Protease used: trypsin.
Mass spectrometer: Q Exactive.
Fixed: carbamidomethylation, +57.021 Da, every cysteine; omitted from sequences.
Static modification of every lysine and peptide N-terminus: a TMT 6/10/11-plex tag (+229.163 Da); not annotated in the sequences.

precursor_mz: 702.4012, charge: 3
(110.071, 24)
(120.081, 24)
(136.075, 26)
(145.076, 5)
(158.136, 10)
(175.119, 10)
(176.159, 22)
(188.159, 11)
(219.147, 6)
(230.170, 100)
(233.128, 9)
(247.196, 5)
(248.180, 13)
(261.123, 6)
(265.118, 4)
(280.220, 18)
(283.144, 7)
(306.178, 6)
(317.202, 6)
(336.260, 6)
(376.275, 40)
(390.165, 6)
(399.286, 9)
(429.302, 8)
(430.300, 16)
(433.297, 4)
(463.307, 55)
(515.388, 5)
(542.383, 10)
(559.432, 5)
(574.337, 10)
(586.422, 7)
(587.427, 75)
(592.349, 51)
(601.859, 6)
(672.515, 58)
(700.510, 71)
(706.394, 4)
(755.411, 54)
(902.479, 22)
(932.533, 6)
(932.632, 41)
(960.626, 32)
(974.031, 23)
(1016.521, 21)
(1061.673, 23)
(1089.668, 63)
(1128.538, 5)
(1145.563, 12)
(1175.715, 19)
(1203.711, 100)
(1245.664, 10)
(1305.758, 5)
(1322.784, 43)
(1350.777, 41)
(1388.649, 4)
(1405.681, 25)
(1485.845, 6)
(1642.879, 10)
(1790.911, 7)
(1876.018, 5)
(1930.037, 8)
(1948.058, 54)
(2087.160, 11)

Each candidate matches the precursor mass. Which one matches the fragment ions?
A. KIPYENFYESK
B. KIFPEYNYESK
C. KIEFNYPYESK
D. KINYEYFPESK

Candidate A: KIPYENFYESK. b and y ions with a match: 16 for A, 9 for B, 9 for C and 7 for D.

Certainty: confident
Peak annotations:
120.081 → imm(F)
136.075 → imm(Y)
230.170 → cleaved tag
233.128 → internal PY-CO
261.123 → internal PY
376.275 → y1
390.165 → internal PYE
399.286 → b3(2+)
463.307 → y2
559.432 → a1
574.337 → y3-H2O
587.427 → b1
592.349 → y3
672.515 → a2
700.510 → b2
755.411 → y4
902.479 → y5
932.632 → a4
960.626 → b4
1016.521 → y6
1061.673 → a5
1089.668 → b5
1128.538 → y7-NH3
1145.563 → y7
1175.715 → a6
1203.711 → b6
1322.784 → a7
1350.777 → b7
1388.649 → y9-NH3
1405.681 → y9
1642.879 → b9